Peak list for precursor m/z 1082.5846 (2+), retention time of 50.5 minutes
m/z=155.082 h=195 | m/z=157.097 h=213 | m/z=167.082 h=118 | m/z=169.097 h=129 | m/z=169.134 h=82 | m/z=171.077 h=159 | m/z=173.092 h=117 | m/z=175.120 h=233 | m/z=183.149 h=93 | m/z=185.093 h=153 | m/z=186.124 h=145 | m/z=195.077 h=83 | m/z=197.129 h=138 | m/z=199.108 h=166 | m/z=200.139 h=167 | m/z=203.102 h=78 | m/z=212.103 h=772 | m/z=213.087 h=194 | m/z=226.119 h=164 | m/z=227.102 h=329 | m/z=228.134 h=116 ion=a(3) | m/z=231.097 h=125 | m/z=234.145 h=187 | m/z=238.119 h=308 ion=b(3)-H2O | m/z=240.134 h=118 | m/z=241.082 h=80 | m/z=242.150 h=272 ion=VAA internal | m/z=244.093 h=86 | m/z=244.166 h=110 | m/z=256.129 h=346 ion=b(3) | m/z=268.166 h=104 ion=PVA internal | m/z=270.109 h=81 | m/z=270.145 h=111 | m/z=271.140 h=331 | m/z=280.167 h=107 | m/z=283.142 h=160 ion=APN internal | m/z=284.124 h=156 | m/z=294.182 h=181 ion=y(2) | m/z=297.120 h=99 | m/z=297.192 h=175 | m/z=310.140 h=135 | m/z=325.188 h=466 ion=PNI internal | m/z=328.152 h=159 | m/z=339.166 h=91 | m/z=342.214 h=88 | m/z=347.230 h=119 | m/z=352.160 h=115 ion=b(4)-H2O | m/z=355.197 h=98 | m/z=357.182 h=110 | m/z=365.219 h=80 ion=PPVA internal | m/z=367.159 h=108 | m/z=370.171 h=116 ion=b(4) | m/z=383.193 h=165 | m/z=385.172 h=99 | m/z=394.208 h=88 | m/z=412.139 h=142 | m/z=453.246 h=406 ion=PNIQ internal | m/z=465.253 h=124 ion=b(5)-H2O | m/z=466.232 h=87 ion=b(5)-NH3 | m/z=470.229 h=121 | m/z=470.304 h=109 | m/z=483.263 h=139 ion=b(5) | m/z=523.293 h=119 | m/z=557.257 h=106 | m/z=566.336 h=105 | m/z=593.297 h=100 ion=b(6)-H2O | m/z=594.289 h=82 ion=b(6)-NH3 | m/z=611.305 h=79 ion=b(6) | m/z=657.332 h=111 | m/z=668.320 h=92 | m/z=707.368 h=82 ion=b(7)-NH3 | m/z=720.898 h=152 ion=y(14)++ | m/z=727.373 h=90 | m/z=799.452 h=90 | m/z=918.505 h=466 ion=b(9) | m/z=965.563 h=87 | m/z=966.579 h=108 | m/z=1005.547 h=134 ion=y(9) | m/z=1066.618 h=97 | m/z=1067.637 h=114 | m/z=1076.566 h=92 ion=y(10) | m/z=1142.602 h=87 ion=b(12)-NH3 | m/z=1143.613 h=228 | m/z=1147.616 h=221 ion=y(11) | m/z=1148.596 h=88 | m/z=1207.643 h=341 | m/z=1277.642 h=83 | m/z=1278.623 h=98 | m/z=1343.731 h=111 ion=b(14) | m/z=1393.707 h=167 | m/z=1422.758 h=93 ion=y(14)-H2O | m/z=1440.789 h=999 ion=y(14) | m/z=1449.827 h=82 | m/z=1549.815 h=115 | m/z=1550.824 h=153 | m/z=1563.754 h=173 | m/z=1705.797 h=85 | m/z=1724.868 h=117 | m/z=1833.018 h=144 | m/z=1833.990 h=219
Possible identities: {"SAPNIQLPPVAASPGQTLQFK": "almost certain, 98%"}
Elemental formula: C98H158N26O29
Precursor mass error: -6.5 ppm
Matched intensity: 36%
Backbone bonds with an ion: 11 of 20
Protein match: Thioredoxin domain-containing protein (NHLRC2, A0ABI7W2P1)
Measured neutral mass: 2163.155 Da
Order not fixed by the main ion series: S1-P3, S13-P14, G15-Q19, F20-K21

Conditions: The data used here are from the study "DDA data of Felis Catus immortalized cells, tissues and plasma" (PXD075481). Sample from Felis catus. Recorded for this sample: material: brain tissue; health: healthy. Proteins were cut into peptides with trypsin. Recorded with HCD fragmentation (instrument: Q Exactive HF).